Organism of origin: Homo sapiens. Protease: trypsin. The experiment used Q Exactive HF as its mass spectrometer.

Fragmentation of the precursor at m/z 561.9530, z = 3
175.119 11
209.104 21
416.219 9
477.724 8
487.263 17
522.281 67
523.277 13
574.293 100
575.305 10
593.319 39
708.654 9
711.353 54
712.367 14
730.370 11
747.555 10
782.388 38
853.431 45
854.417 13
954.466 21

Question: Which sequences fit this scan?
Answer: {"RHLDAHTAAHSQSPR": 0.99}

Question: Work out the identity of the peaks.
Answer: 175.119: y(1), 209.104: internal AH, 416.219: b(7)++, 487.263: y(4), 522.281: b(4), 574.293: y(5), 575.305: b(5)-H2O, 593.319: b(5), 711.353: y(6), 712.367: b(6)-H2O, 730.370: b(6), 782.388: y(7), 853.431: y(8), 954.466: y(9)

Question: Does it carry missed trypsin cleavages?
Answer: After R1; 1 in total.